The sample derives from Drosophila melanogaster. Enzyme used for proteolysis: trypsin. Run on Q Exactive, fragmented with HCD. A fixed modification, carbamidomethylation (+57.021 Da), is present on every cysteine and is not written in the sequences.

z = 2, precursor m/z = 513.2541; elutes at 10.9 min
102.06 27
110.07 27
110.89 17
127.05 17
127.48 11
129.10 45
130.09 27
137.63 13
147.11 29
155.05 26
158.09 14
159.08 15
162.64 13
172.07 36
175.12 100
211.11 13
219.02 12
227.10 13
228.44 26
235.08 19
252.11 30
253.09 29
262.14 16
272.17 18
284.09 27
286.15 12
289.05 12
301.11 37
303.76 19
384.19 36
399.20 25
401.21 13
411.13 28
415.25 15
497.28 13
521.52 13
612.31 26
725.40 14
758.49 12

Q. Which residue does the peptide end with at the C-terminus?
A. That is lysine (K).

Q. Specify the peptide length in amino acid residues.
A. The peptide has 9 residues.

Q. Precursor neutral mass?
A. It comes to 1024.494 Da, via (m/z − 1.00728) × 2.

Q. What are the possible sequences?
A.
* NGEIVNHDK (0.99)

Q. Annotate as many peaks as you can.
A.
mz,ion
129.10,y1-H2O+
301.11,b3+
172.07,b2+
147.11,y1+
102.06,immonium E
130.09,y1-NH3+
110.07,immonium H
284.09,b3-NH3+
612.31,y5+
155.05,b2-NH3+
399.20,y3+
262.14,y2+
725.40,y6+

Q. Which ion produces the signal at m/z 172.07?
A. m/z 172.07 = b2+; the first 2 residues (NG), charge 1+.

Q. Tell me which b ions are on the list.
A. b2 and b3.

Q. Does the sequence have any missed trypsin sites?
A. There are none.